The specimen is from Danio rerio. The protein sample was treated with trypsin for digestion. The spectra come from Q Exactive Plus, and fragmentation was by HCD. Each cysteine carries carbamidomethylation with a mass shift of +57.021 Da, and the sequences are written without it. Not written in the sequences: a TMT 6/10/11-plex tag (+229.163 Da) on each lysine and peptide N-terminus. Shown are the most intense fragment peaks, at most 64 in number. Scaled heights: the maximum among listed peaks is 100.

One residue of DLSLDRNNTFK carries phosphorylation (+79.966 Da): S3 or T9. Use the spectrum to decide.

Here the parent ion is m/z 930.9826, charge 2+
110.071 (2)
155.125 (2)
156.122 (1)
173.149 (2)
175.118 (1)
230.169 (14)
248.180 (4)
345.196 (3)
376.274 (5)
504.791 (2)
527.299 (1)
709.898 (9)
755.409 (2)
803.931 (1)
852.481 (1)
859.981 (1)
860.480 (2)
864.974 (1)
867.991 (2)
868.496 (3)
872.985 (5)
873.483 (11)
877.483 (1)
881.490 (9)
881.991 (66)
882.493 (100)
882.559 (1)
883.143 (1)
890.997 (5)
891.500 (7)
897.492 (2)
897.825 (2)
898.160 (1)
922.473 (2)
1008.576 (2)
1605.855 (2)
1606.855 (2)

A modification at S3 accounts for y6++ at 504.791, y5+ at 852.481 and y6+ at 1008.576, whereas one at T9 does not. The position is S3, as in DLS(ph)LDRNNTFK.

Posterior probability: 99%
Identified fragments: 376.274 is y1+, 852.481 is y5+, 1008.576 is y6+, 504.791 is y6++, 345.196 is b1+, 709.898 is y10-H3PO4++, 527.299 is b3-H3PO4+, 755.409 is b5-H3PO4+, 881.991 is precursor-H3PO4++, 922.473 is precursor-NH3++, 230.169 is tag ion, 882.493 is precursor-H3PO4++ isotope